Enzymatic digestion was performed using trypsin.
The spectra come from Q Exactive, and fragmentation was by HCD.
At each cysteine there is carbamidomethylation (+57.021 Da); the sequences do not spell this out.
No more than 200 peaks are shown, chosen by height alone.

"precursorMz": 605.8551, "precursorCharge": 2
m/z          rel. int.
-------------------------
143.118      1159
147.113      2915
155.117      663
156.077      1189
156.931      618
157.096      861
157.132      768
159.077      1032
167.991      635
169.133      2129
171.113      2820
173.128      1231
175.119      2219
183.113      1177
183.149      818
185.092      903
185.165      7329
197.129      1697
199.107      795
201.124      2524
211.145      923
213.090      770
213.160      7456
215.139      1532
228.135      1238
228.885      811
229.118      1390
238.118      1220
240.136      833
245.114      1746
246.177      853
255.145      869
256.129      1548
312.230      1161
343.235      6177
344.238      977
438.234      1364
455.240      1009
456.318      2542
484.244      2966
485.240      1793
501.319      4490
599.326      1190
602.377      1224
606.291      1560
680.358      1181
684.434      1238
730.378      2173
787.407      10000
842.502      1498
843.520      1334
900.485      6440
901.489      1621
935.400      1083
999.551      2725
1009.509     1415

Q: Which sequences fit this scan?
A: {"LGTPSALDIPVK": "firm, 99%"}

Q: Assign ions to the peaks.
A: y1 at 147.113, y2 at 246.177, y3 at 343.235, y4 at 456.318, y6 at 684.434, y8 at 842.502, b2 at 171.113, b5-18 at 438.234, a2 at 143.118, y3 isotope at 344.238

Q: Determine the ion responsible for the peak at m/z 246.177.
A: The identity of the m/z 246.177 peak is y2: the last 2 residues (VK), charge 1+.

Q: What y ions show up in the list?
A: y1, y2, y3, y4, y6 and y8.